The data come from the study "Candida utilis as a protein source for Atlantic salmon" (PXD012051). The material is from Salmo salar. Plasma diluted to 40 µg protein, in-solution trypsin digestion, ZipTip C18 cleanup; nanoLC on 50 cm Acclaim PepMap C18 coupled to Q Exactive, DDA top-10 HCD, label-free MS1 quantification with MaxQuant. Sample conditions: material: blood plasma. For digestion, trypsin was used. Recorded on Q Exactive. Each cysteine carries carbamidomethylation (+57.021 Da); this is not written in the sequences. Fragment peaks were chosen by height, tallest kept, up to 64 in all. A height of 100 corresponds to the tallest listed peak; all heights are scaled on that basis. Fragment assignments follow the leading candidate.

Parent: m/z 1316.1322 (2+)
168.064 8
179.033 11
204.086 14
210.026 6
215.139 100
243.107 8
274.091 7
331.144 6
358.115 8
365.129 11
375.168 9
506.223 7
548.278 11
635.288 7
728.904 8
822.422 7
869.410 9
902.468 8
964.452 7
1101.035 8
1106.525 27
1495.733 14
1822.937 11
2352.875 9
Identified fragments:
- y2 +PV, 215.139
- y3 +C, 375.168
- b4, 548.278
- b9, 1106.525
- b12 +EFI, 1495.733
- b14 2+ +NQ, 869.410
- int NQ, 243.107
- int CLG, 331.144
- int FGC, 365.129
Rank 1: YREVCLGIDEFINQITTFGCPV (confidence 90%)
Modifications: only the fixed ones; Formula: C117H179N29O36S2; Precursor error: -0.4 ppm; Cleavages seen: 6 of 21; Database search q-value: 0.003; Observed mass: 2630.250 Da; Peptide ends: one end was not made by the enzyme